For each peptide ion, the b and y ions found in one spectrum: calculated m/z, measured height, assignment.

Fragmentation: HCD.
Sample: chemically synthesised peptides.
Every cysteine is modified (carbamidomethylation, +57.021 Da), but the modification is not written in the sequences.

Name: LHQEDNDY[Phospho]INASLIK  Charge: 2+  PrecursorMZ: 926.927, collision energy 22
1602.705 | 25.00 [y13]
1474.646 | 25.00 [y12]
1393.542 | 15.00 [b11]
1345.604 | 25.00 [y11]
1230.577 | 36.01 [y10]
1208.462 | 18.01 [b9]
1116.534 | 13.00 [y9]
1001.507 | 29.00 [y8]
870.385 | 74.02 [y14++]
853.875 | 22.00 [b14++]
852.348 | 31.01 [b7]
801.856 | 58.01 [y13++]
797.333 | 15.00 [b13++]
740.791 | 15.00 [b12++]
737.321 | 11.00 [b6]
697.275 | 13.00 [b11++]
645.393 | 24.00 [y6]
623.278 | 41.99 [b5]
508.251 | 39.99 [b4]
460.313 | 23.00 [y4]
379.209 | 34.01 [b3]
260.197 | 14.00 [y2]
251.150 | 100.00 [b2]
147.113 | 15.00 [y1]

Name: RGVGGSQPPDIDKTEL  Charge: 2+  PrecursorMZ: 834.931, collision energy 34
1307.670 | 8.00 [b13]
1179.575 | 43.99 [b12]
1064.548 | 16.00 [b11]
1027.531 | 11.00 [y9]
951.464 | 74.02 [b10]
930.478 | 2.00 [y8]
836.437 | 1.00 [b9]
769.384 | 11.00 [b15++]
739.385 | 9.00 [b8]
718.398 | 2.00 [y6]
704.863 | 27.00 [b14++]
654.339 | 2.00 [b13++]
642.332 | 100.00 [b7]
605.314 | 6.00 [y5]
532.778 | 2.00 [b11++]
514.273 | 13.00 [b6]
490.287 | 9.00 [y4]
476.236 | 1.00 [b10++]
427.241 | 3.00 [b5]
370.220 | 2.00 [b4]
362.192 | 2.00 [y3]
313.198 | 3.00 [b3]
132.102 | 1.00 [y1]

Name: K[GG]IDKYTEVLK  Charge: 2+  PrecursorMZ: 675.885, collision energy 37
1108.625 | 17.00 [y9]
1091.573 | 37.99 [b8]
995.541 | 36.01 [y8]
992.505 | 64.99 [b7]
880.514 | 16.00 [y7]
863.462 | 15.00 [b6]
762.414 | 20.00 [b5]
752.419 | 11.00 [y6]
599.351 | 9.00 [b4]
496.756 | 9.00 [b7++]
488.308 | 12.00 [y4]
471.256 | 24.00 [b3]
359.265 | 20.00 [y3]
356.229 | 18.01 [b2]
260.197 | 60.99 [y2]
147.113 | 100.00 [y1]

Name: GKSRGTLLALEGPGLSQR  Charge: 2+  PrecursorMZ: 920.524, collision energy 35
1411.790 | 33.33 [y14]
1253.721 | 11.11 [y12]
1183.679 | 11.11 [b12]
1140.637 | 22.22 [y11]
1126.658 | 55.57 [b11]
1027.553 | 33.33 [y10]
997.615 | 11.11 [b10]
956.516 | 22.22 [y9]
884.531 | 11.11 [b9]
843.432 | 22.22 [y8]
827.965 | 11.11 [y16++]
714.389 | 100.00 [y7]
657.368 | 11.11 [y6]
429.257 | 22.22 [b4]
175.119 | 44.43 [y1]